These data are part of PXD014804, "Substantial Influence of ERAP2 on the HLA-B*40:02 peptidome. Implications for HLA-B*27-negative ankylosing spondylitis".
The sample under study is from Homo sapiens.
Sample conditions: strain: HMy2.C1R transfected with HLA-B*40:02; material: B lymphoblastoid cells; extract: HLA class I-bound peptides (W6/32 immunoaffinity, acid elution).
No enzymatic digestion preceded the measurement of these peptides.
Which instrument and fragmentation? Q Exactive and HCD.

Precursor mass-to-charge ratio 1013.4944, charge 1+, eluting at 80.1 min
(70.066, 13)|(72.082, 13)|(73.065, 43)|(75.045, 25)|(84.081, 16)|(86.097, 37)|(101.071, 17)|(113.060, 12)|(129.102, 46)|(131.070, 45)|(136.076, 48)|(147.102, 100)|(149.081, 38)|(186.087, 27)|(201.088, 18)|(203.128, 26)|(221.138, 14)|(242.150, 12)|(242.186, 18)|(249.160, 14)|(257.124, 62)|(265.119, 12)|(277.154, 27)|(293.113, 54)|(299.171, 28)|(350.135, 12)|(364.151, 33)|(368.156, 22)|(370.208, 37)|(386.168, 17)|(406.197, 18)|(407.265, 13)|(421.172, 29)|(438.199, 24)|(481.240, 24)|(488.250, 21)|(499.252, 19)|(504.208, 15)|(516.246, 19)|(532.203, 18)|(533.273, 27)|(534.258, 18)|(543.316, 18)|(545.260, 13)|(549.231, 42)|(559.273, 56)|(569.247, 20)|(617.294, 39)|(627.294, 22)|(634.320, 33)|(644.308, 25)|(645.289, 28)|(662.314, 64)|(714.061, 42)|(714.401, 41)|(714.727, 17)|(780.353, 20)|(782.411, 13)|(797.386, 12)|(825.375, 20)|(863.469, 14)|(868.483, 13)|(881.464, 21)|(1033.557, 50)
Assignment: YEAGQLYGL, 99%
Modified residues: none
Elemental formula: C47H68N10O15
Theoretical neutral mass: 1012.4866 Da
Precursor mass error: +0.6 ppm
Cleavages seen: 6 of 8
Protein: La-related protein 1 (LARP1, Q6PKG0)
Residues: 982-990
Order not shown by the fragments: Y1-E2, G8-L9
Marked peaks: 293.113 is b2 +YE, 364.151 is b3 +A, 421.172 is b4 +G, 549.231 is b5 +Q, 662.314 is b6 +L, 825.375 is b7 +Y, 532.203 is b5-NH3, 644.308 is b6-H2O, 645.289 is b6-NH3, 265.119 is a2, 634.320 is a6, 797.386 is a7, 257.124 is internal AGQ, 299.171 is internal GQL, 370.208 is internal AGQL, 386.168 is internal EAGQ, 86.097 is imm. L/I, 101.071 is imm. Q, 136.076 is imm. Y